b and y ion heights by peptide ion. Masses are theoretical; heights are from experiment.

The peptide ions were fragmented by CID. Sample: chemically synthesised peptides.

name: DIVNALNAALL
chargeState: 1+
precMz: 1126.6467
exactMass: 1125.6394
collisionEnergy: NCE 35
"idx","m/z","intensità [%]","assegnazione"
"1","513.2667","1","b5"
"2","626.3508","3","b6"
"3","740.3937","2","b7"
"4","799.4672","2","y8"
"5","811.4308","22","b8"
"6","882.4680","54","b9"
"7","898.5356","1","y9"
"8","995.5520","100","b10"

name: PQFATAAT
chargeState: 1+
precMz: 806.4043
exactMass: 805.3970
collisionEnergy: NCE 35
"idx","m/z","intensità [%]","assegnazione"
"1","226.1186","2","b2"
"2","363.1874","1","y4"
"3","373.1870","18","b3"
"4","434.2245","2","y5"
"5","444.2242","29","b4"
"6","545.2719","18","b5"
"7","581.2930","12","y6"
"8","616.3090","58","b6"
"9","687.3461","100","b7"
"10","709.3515","2","y7"

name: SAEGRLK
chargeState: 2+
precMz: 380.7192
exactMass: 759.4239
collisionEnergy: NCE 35
"idx","m/z","intensità [%]","assegnazione"
"1","147.1128","9","y1"
"2","159.0764","37","b2"
"3","237.1634","2","y4^2"
"4","260.1969","4","y2"
"5","288.1190","6","b3"
"6","301.6847","39","y5^2"
"7","307.6665","2","b6^2"
"8","337.2032","47","y6^2"
"9","345.1405","7","b4"
"10","416.2980","3","y3"
"11","473.3195","66","y4"
"12","501.2416","6","b5"
"13","602.3621","100","y5"
"14","614.3256","13","b6"
"15","673.3992","4","y6"

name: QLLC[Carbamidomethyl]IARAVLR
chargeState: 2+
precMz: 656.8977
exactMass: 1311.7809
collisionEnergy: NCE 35
"idx","m/z","intensità [%]","assegnazione"
"1","242.1499","8","b2"
"2","288.2030","9","y2"
"3","307.7085","2","y5^2"
"4","343.2270","2","y6^2"
"5","355.2340","13","b3"
"6","387.2714","12","y3"
"7","399.7690","3","y7^2"
"8","428.2471","2","b7^2"
"9","458.3085","22","y4"
"10","463.7657","5","b8^2"
"11","479.7844","6","y8^2"
"12","513.2999","3","b9^2"
"13","515.2646","7","b4"
"14","536.3264","6","y9^2"
"15","569.8419","14","b10^2"
"16","592.8685","27","y10^2"
"17","614.4097","100","y5"
"18","628.3487","48","b5"
"19","685.4468","3","y6"
"20","699.3858","2","b6"
"21","798.5308","8","y7"
"22","855.4869","8","b7"
"23","926.5240","4","b8"
"24","958.5615","5","y8"
"25","1025.5924","17","b9"
"26","1071.6455","30","y9"
"27","1138.6765","76","b10"
"28","1184.7296","2","y10"

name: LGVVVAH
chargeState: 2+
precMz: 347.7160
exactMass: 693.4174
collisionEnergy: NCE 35
"idx","m/z","intensità [%]","assegnazione"
"1","156.0768","22","y1"
"2","171.1128","34","b2"
"3","227.1139","11","y2"
"4","262.6632","36","y5^2"
"5","270.1812","48","b3"
"6","291.1739","2","y6^2"
"7","326.1823","61","y3"
"8","369.2496","16","b4"
"9","425.2507","100","y4"
"10","468.3181","8","b5"
"11","524.3191","61","y5"
"12","539.3552","6","b6"
"13","581.3406","44","y6"

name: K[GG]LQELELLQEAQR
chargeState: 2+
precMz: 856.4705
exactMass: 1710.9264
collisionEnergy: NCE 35
"idx","m/z","intensità [%]","assegnazione"
"1","303.1775","10","y2"
"2","356.2292","31","b2"
"3","374.2146","28","y3"
"4","428.2322","4","b6^2"
"5","429.2456","2","y7^2"
"6","484.2878","25","b3"
"7","484.7742","18","b7^2"
"8","493.7669","3","y8^2"
"9","503.2572","54","y4"
"10","541.3162","5","b8^2"
"11","550.3090","2","y9^2"
"12","605.3455","3","b9^2"
"13","613.3304","34","b4"
"14","614.8303","4","y10^2"
"15","631.3158","100","y5"
"16","669.8668","15","b10^2"
"17","678.8595","7","y11^2"
"18","705.3854","8","b11^2"
"19","726.4145","52","b5"
"20","735.4016","8","y12^2"
"21","744.3999","95","y6"
"22","769.4147","8","b12^2"
"23","855.4570","1","b6"
"24","968.5411","47","b7"
"25","986.5266","84","y8"
"26","1081.6252","82","b8"
"27","1099.6106","56","y9"
"28","1209.6837","37","b9"
"29","1228.6532","44","y10"
"30","1338.7263","30","b10"
"31","1356.7118","65","y11"
"32","1409.7634","14","b11"
"33","1469.7958","4","y12"
"34","1537.8220","15","b12"

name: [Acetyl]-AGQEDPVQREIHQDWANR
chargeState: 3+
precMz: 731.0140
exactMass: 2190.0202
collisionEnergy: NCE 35
"idx","m/z","intensità [%]","assegnazione"
"1","299.1350","3","b3"
"2","360.1990","2","y3"
"3","395.1855","1","y6^2"
"4","428.1776","3","b4"
"5","463.7150","8","y7^2"
"6","512.2463","3","b9^2"
"7","520.2570","11","y8^2"
"8","543.2045","1","b5"
"9","546.2783","24","y4"
"10","576.7676","1","b10^2"
"11","640.2573","1","b6"
"12","661.3052","11","y5"
"13","662.8289","9","y10^2"
"14","701.8391","11","b12^2"
"15","765.8684","7","b13^2"
"16","776.3924","3","y12^2"
"17","789.3638","19","y6"
"18","823.3819","17","b14^2"
"19","824.9188","100","y13^2"
"20","882.4323","23","y14^2"
"21","916.4215","1","b15^2"
"22","926.4227","14","y7"
"23","946.9536","25","y15^2"
"24","951.9401","2","b16^2"
"25","1008.9615","2","b17^2"
"26","1039.5068","6","y8"
"27","1152.5280","10","b10"
"28","1265.6121","8","b11"

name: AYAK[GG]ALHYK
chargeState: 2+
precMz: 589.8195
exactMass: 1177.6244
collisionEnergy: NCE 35
"idx","m/z","intensità [%]","assegnazione"
"1","235.1077","13","b2"
"2","306.1448","6","b3"
"3","310.1761","33","y2"
"4","366.7056","1","b6^2"
"5","435.2350","1","b7^2"
"6","437.2507","13","y6^2"
"7","447.2350","37","y3"
"8","472.7693","100","y7^2"
"9","516.7667","1","b8^2"
"10","548.2827","15","b4"
"11","554.3009","31","y8^2"
"12","560.3191","40","y4"
"13","619.3198","7","b5"
"14","631.3562","45","y5"
"15","732.4039","20","b6"
"16","869.4628","47","b7"
"17","873.4941","20","y6"
"18","944.5312","34","y7"
"19","1032.5261","18","b8"

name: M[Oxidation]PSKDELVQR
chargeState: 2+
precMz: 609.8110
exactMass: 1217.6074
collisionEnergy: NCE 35
"idx","m/z","intensità [%]","assegnazione"
"1","245.0954","12","b2"
"2","303.1775","24","y2"
"3","402.2459","18","y3"
"4","444.2509","18","y7^2"
"5","460.2224","12","b4"
"6","487.7669","100","y8^2"
"7","515.3300","35","y4"
"8","522.7551","12","b9^2"
"9","536.2933","35","y9^2"
"10","575.2494","35","b5"
"11","644.3726","59","y5"
"12","704.2920","12","b6"
"13","759.3995","76","y6"
"14","817.3760","6","b7"
"15","887.4945","35","y7"
"16","916.4445","6","b8"
"17","974.5266","29","y8"
"18","1044.5031","12","b9"
"19","1071.5793","6","y9"

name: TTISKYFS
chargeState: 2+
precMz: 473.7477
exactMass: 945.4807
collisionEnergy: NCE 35
"idx","m/z","intensità [%]","assegnazione"
"1","203.1026","35","b2"
"2","253.1183","6","y2"
"3","272.6419","2","y4^2"
"4","316.1867","3","b3"
"5","347.6921","1","b6^2"
"6","372.7000","16","y6^2"
"7","403.2187","6","b4"
"8","416.1816","4","y3"
"9","421.2263","13","b7^2"
"10","423.2238","4","y7^2"
"11","531.3137","4","b5"
"12","544.2766","7","y4"
"13","631.3086","49","y5"
"14","694.3770","6","b6"
"15","744.3926","100","y6"
"16","841.4454","16","b7"
"17","845.4404","2","y7"

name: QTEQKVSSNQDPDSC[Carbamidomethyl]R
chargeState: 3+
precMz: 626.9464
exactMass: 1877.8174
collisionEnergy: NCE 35
"idx","m/z","intensità [%]","assegnazione"
"1","317.6343","27","y5^2"
"2","335.1496","2","y2"
"3","375.1478","5","y6^2"
"4","422.1816","21","y3"
"5","439.1771","5","y7^2"
"6","444.7247","6","b8^2"
"7","487.2147","2","b4"
"8","496.1985","5","y8^2"
"9","501.7462","2","b9^2"
"10","537.2086","6","y4"
"11","539.7145","8","y9^2"
"12","565.7755","5","b10^2"
"13","583.2305","12","y10^2"
"14","615.3097","100","b5"
"15","634.2614","99","y5"
"16","696.8123","29","y12^2"
"17","714.3781","2","b6"
"18","729.3288","2","b13^2"
"19","749.2883","32","y6"
"20","760.8416","6","y13^2"
"21","825.3629","22","y14^2"
"22","852.8601","2","b15^2"
"23","875.8867","5","y15^2"
"24","877.3469","6","y7"
"25","888.4421","1","b8"
"26","991.3898","1","y8"

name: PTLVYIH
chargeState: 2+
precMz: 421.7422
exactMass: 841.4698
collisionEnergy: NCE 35
"idx","m/z","intensità [%]","assegnazione"
"1","156.0768","35","y1"
"2","199.1077","40","b2"
"3","266.1499","2","y4^2"
"4","269.1608","10","y2"
"5","312.1918","9","b3"
"6","373.2158","2","y6^2"
"7","411.2602","14","b4"
"8","432.2242","18","y3"
"9","531.2925","43","y4"
"10","574.3235","12","b5"
"11","644.3766","100","y5"
"12","687.4076","18","b6"
"13","745.4243","29","y6"

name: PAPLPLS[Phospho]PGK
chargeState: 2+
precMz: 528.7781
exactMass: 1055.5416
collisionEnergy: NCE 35
"idx","m/z","intensità [%]","assegnazione"
"1","169.0972","22","b2"
"2","204.1343","2","y2"
"3","266.1499","5","b3"
"4","301.1870","12","y3"
"5","339.6647","4","y6^2"
"6","379.2340","17","b4"
"7","396.2068","43","y7^2"
"8","444.7332","100","y8^2"
"9","468.1854","5","y4"
"10","476.2867","3","b5"
"11","480.2517","84","y9^2"
"12","581.2695","5","y5"
"13","589.3708","6","b6"
"14","678.3222","55","y6"
"15","756.3691","2","b7"
"16","791.4063","12","y7"
"17","888.4590","88","y8"
"18","910.4434","6","b9"
"19","959.4962","2","y9"

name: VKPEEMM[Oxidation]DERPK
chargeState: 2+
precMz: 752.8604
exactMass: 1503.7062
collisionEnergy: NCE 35
"idx","m/z","intensità [%]","assegnazione"
"1","228.1707","1","b2"
"2","357.6782","1","b6^2"
"3","400.2667","5","y3"
"4","431.1959","1","b7^2"
"5","529.3093","23","y4"
"6","583.3086","2","b5"
"7","631.2812","3","b10^2"
"8","639.2787","100","y10^2"
"9","644.3362","11","y5"
"10","679.8076","2","b11^2"
"11","703.3262","7","y11^2"
"12","922.4121","5","y7"
"13","976.4114","24","b8"
"14","1051.4547","2","y8"
"15","1105.4540","6","b9"
"16","1180.4973","2","y9"
"17","1261.5552","3","b10"
"18","1277.5500","19","y10"